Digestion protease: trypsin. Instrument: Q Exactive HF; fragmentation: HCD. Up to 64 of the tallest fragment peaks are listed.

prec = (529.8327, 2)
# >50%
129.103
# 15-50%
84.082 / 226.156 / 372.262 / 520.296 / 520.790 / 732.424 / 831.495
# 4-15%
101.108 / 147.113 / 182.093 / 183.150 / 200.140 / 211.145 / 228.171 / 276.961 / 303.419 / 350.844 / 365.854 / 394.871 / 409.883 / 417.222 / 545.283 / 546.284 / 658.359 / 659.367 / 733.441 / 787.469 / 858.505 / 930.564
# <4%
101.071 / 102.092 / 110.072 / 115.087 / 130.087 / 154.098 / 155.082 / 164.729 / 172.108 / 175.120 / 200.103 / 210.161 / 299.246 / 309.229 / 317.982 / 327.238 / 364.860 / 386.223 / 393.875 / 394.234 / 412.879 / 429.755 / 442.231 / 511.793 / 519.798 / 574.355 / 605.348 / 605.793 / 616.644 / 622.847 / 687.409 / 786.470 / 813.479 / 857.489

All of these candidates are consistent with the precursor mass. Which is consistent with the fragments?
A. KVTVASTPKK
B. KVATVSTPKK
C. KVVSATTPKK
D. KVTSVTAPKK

KVVSATTPKK, option C.

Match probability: 99%
Marked peaks:
- 84.082: Imm-K-NH3
- 101.108: a(1)
- 129.103: y(1)-H2O
- 130.087: y(1)-NH3
- 147.113: y(1)
- 210.161: b(2)-H2O
- 211.145: b(2)-NH3
- 228.171: b(2)
- 299.246: a(3)
- 309.229: b(3)-H2O
- 327.238: b(3)
- 372.262: y(3)
- 574.355: y(5)
- 687.409: b(7)
- 732.424: y(7)
- 813.479: y(8)-H2O
- 831.495: y(8)
- 930.564: y(9)